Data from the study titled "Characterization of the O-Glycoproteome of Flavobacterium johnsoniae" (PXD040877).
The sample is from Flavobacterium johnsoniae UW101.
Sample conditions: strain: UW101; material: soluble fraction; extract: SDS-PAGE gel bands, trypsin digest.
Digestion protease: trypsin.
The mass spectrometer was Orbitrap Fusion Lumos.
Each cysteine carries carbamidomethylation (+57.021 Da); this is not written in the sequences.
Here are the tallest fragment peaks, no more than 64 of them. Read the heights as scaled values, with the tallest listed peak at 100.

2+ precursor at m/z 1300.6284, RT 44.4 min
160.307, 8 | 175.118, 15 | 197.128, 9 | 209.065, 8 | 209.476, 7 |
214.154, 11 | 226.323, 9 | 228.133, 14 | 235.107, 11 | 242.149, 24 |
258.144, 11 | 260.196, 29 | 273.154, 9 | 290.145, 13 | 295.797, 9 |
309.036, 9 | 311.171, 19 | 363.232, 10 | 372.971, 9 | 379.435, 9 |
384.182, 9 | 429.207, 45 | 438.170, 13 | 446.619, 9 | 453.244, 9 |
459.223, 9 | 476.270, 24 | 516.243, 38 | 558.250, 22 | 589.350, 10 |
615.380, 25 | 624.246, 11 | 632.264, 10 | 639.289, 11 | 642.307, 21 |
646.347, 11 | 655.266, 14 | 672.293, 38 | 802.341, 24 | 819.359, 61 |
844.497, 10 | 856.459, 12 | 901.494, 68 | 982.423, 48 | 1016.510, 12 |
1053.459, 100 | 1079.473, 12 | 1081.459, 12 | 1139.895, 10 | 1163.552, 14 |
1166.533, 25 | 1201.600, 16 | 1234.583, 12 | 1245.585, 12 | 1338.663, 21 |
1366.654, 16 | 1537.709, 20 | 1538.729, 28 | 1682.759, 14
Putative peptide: QLSFGLLDMAWHGQDPTNITDLK [90%]
Mods: none
Chemical formula: C116H178N30O36S
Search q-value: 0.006
Interpreted peaks:
mz,ion
901.494,y8
516.243,b5-NH3
260.196,y2
242.149,b2
476.270,y4
642.307,internal PTNITD
1338.663,y12
311.171,b3-H2O
1201.600,y11
1682.759,b15-NH3
438.170,internal HGQD
1245.585,b11-NH3
1016.510,y9
856.459,b8-H2O
214.154,a2
646.347,b6
589.350,y5
459.223,b4-NH3